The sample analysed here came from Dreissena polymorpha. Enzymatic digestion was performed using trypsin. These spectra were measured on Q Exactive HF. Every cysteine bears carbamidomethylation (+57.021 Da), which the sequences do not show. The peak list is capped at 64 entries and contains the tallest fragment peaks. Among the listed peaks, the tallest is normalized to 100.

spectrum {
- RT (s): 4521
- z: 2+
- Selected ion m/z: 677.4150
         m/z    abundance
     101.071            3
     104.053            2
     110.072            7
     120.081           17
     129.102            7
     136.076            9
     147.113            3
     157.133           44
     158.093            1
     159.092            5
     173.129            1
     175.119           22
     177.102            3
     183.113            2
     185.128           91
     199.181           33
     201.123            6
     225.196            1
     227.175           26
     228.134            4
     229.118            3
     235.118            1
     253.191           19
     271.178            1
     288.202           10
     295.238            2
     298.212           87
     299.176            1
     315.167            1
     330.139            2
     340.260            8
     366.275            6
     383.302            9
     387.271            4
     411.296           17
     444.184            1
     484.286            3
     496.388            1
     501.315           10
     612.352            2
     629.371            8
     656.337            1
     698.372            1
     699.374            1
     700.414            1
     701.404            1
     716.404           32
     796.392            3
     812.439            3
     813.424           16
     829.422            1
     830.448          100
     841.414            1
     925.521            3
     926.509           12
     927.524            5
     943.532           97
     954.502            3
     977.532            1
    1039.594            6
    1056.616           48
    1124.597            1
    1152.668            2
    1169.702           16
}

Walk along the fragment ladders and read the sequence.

Precursor m/z 677.4150, charge 2+, neutral mass 1352.815 Da.

Stepping through the y ions from the C-terminus, beginning from water plus a proton (19.018):
y1 175.119: +156.101 = R
y2 288.202: +113.083 = L/I
y3 387.271: +99.069 = V
y4 501.315: +114.044 = N
y5 629.371: +128.056 = Q
y6 716.404: +87.033 = S
y7 830.448: +114.044 = N
y8 943.532: +113.084 = L/I
y9 1056.616: +113.084 = L/I
y10 1169.702: +113.086 = L/I
From the last y ion to the whole peptide (MH+): 184.12 = possibly A + L/I (order not shown)

The b series goes from the N-terminus, and its starting value is a proton (1.007):
b2 185.128: +184.121 = possibly A + L/I (order not shown)
b3 298.212: +113.084 = L/I
b4 411.296: +113.084 = L/I

The steps fix {184.121}LLLNSQNVLR, where a mass stands for residues that they leave open. Mass does not tell L from I, so L stands for either.

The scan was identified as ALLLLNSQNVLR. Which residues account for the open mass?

Gap 184.121 -> AL (184.121)
Its calculated mass is 1352.814 Da, and the precursor gives 1352.815.

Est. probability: 0.99
Fragment annotation:
175.12  y1
288.20  y2
387.27  y3
501.32  y4
629.37  y5
716.40  y6
830.45  y7
943.53  y8
1056.62  y9
1169.70  y10
185.13  b2
298.21  b3
411.30  b4
158.09  y1-NH3
271.18  y2-NH3
484.29  y4-NH3
612.35  y5-NH3
699.37  y6-NH3
812.44  y7-H2O
813.42  y7-NH3
925.52  y8-H2O
926.51  y8-NH3
1039.59  y9-NH3
1152.67  y10-NH3
157.13  a2
383.30  a4
199.18  internal LL-CO
227.18  internal LL
228.13  internal LN
315.17  internal LNS
330.14  internal NSQ
340.26  internal LLL
444.18  internal NSQN
101.07  imm(Q)